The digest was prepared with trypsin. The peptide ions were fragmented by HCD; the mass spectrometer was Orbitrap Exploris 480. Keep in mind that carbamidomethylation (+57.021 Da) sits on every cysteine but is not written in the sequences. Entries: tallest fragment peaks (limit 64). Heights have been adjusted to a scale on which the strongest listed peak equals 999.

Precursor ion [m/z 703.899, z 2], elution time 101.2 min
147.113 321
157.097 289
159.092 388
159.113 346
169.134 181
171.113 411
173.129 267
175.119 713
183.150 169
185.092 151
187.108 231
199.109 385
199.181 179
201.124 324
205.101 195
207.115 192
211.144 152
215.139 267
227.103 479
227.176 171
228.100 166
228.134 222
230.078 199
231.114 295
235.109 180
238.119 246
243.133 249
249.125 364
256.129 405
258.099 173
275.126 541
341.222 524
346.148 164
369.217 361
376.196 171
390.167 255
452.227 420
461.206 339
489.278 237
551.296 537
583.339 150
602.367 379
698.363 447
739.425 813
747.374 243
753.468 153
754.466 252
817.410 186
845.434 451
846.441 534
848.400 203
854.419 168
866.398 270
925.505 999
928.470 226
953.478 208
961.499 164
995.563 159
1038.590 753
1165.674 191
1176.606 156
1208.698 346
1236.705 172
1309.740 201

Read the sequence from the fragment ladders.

Precursor record: m/z 703.899 | charge 2+ | neutral mass 1405.783 Da.

Take water plus a proton (19.018) as the start and read the y series from the C-terminus:
y1 175.119: +156.101 = R
y3 376.196: +201.077 = possibly N + S (order not shown)
y4 489.278: +113.082 = L/I
y5 602.367: +113.089 = L/I
y6 739.425: +137.058 = H
y7 925.505: +186.080 = W
y8 1038.590: +113.085 = L/I
y10 1208.698: +170.108 = possibly A + V, or G + L/I (order not shown)
y11 1309.740: +101.042 = T
Last y ion to whole peptide (MH+): 97.05 = P

b ladder, read from the N-terminal end, beginning with a proton (1.007):
b2 199.109: +198.102 = possibly P + T (order not shown)
b3 256.129: +57.020 = G
b4 369.217: +113.088 = L/I

That gives PTGLLWHLL<201.077>R; these steps do not settle the rest. Read L as L or I.

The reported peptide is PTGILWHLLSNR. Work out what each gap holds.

- SN: calculated 201.075, observed 201.077
Calculated mass 1405.783 Da; observed 1405.783 Da.

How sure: 99%
Fragment ions:
| m/z | ion |
|---|---|
| 175.119 | y1 |
| 376.196 | y3 |
| 489.278 | y4 |
| 602.367 | y5 |
| 739.425 | y6 |
| 925.505 | y7 |
| 1038.590 | y8 |
| 1208.698 | y10 |
| 1309.740 | y11 |
| 199.109 | b2 |
| 256.129 | b3 |
| 369.217 | b4 |
| 238.119 | b3-H2O |
| 171.113 | a2 |
| 228.134 | a3 |
| 341.222 | a4 |
| 159.092 | imm(W) |